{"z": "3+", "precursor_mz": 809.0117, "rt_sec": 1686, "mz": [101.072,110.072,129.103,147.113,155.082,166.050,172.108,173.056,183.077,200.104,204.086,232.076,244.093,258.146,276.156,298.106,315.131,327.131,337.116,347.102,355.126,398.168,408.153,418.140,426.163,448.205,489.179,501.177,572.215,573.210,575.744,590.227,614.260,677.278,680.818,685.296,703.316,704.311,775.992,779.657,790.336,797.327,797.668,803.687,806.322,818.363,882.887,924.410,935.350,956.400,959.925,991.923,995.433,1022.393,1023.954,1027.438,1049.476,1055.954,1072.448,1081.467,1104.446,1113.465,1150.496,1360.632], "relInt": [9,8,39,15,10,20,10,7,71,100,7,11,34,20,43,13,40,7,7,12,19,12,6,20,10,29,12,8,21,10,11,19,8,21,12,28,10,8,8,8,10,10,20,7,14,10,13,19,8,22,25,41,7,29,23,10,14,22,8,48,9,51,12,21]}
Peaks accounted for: y1+ (147.113); y2+ (276.156); y4+ (448.205); y7+ (677.278); y8+ (806.322); y10+ (1022.393); y11+ (1150.496); y11++ (575.744); y13+ (1360.632); y13++ (680.818); y15++ (818.363); y16++ (882.887); y17++ (956.400); y18++ (991.923); y19++ (1027.438); y20++ (1055.954); y21++ (1113.465); b2+ (200.104); b3+ (315.131); y1-H2O+ (129.103); y2-H2O+ (258.146); y17-CH4SO++ (924.410); y18-CH4SO++ (959.925); y20-CH4SO++ (1023.954); y21-CH4SO++ (1081.467); b2-NH3+ (183.077); b3-NH3+ (298.106); b4-NH3+ (355.126); b5-NH3+ (426.163); a2+ (172.108); int(DG) (173.056); int(QD) (244.093); immonium Q (101.072)
Plausible peptides:
  AQDGAAM(+15.99)EM(+15.99)QPLKSEEGGDGDEK (firm)
Chemical formula: C95H153N27O43S2; Calculated mass: 2424.0057 Da; Error: +3.1 ppm; Matched intensity: 71%; Backbone bonds with an ion: 15 of 22; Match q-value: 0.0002; Protein: Plasma membrane calcium-transporting ATPase 1 (ATP2B1, P20020); Position in protein: 325-347; Taxon: Homo sapiens; Observed mass: 2424.013 Da; Residues the ladder does not order: A1-Q2, M9-Q10, P11-L12, S14-E15, G17-D19, G20-D21

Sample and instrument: Source organism: Homo sapiens. Sample details: strain: SK-MEL-103; material: cells; treatment: bait: FLAG-S-NRAS Q61R; extract: tandem affinity purification (anti-FLAG then S-protein). Protein digestion was performed with trypsin. Setup: Q Exactive, HCD.